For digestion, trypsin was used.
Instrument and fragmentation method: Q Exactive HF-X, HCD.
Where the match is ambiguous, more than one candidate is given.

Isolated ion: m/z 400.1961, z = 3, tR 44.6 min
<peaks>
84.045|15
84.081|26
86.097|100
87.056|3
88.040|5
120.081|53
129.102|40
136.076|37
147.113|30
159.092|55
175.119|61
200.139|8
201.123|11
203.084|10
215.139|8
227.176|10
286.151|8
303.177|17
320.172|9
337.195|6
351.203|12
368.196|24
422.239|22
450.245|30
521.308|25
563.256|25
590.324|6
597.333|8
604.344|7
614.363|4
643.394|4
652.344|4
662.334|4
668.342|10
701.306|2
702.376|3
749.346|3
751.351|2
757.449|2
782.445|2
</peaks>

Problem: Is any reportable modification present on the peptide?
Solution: Nope.

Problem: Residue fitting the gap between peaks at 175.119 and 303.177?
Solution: The distance between the peaks is 128.058, which fits the residue mass of glutamine (Q), 128.059.

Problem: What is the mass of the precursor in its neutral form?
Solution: By the relation M = (m/z − 1.00728) × 3, M is 1197.566 Da.

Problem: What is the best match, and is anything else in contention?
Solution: RYQDWFQR [high]

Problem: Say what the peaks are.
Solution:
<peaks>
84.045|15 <immonium Q-NH3>
84.081|26 <unknown>
86.097|100 <unknown>
87.056|3 <unknown>
88.040|5 <immonium D>
120.081|53 <immonium F>
129.102|40 <unknown>
136.076|37 <immonium Y>
147.113|30 <unknown>
159.092|55 <immonium W>
175.119|61 <y1>
200.139|8 <unknown>
201.123|11 <unknown>
203.084|10 <unknown>
215.139|8 <unknown>
227.176|10 <unknown>
286.151|8 <y2-NH3>
303.177|17 <y2>
320.172|9 <b2>
337.195|6 <unknown>
351.203|12 <unknown>
368.196|24 <unknown>
422.239|22 <unknown>
450.245|30 <y3>
521.308|25 <unknown>
563.256|25 <b4>
590.324|6 <unknown>
597.333|8 <unknown>
604.344|7 <unknown>
614.363|4 <unknown>
643.394|4 <unknown>
652.344|4 <unknown>
662.334|4 <unknown>
668.342|10 <unknown>
701.306|2 <unknown>
702.376|3 <unknown>
749.346|3 <unknown>
751.351|2 <y5>
757.449|2 <unknown>
782.445|2 <unknown>
</peaks>